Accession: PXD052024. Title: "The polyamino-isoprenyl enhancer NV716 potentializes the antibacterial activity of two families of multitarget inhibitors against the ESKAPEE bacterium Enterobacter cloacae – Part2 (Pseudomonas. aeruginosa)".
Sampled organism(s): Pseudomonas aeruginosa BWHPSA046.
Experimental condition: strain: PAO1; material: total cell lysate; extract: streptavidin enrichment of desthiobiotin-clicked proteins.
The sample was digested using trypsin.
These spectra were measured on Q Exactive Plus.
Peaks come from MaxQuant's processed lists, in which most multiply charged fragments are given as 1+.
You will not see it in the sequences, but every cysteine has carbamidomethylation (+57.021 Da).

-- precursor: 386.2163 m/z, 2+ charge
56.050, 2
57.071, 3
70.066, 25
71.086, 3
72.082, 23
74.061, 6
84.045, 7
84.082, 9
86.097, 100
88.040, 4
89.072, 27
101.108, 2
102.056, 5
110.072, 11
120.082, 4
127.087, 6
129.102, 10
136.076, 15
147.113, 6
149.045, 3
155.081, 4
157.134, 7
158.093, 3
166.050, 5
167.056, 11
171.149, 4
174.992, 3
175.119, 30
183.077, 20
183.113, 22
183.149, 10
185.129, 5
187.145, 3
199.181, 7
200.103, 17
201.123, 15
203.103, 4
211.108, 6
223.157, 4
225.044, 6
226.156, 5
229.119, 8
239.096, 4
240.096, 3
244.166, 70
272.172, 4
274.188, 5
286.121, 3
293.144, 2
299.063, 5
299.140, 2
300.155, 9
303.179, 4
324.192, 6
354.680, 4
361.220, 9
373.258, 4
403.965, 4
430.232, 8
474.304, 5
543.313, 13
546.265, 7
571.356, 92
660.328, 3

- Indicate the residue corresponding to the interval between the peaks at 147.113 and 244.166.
  Peak-to-peak difference 97.053; matches proline (P), residue mass 97.053.

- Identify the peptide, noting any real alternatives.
  EVLADPK, highly likely, 85%

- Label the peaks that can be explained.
  P immonium	70.066
V immonium	72.082
E-H2O immonium	84.045
K-NH3 immonium	84.082
L/I immonium	86.097
D immonium	88.040
K immonium	101.108
a1	102.056
y1-H2O	129.102
y1	147.113
a2	201.123
b2-H2O	211.108
y2-H2O	226.156
b2	229.119
y2	244.166
int(LAD)	300.155
b3-H2O	324.192
y4	430.232
y5	543.313

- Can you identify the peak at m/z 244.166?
  m/z 244.166 is y2: the last 2 residues (PK), charge 1+.